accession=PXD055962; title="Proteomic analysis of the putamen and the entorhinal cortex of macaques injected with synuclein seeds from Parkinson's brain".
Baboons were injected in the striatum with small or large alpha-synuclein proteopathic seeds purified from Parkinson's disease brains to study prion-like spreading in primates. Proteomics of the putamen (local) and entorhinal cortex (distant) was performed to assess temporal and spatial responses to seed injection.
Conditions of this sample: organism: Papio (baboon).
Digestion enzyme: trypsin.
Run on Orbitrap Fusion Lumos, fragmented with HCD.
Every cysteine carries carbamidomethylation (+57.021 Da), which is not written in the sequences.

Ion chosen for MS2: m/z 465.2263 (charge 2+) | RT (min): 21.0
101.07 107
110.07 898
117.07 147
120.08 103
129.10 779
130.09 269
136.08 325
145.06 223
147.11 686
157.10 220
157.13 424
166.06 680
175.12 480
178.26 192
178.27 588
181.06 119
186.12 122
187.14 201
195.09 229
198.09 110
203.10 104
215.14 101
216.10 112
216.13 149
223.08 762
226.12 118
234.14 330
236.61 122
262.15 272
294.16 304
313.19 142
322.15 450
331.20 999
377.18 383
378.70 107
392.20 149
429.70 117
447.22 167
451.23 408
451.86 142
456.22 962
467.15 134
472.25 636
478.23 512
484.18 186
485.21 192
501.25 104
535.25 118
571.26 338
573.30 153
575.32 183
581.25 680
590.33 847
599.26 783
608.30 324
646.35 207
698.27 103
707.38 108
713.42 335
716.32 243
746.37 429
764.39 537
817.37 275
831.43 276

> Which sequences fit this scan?
[Formyl]-HGVYNPSK
Match probability: 0.90

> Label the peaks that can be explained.
147.11 y1; 234.14 y2; 331.20 y3; 608.30 y5; 707.38 y6; 764.39 y7; 166.06 b1; 223.08 b2; 322.15 b3; 485.21 b4; 599.26 b5; 129.10 y1-H2O; 130.09 y1-NH3; 216.13 y2-H2O; 313.19 y3-H2O; 581.25 b5-H2O; 195.09 a2; 294.16 a3; 571.26 a5; 456.22 parent-H2O 2+; 157.10 int(GV); 110.07 immonium H; 136.08 immonium Y

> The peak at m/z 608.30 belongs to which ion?
Peak at m/z 608.30, assigned y5: the last 5 residues (YNPSK), charge 1+.

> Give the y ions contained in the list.
y1, y2, y3, y5, y6 and y7.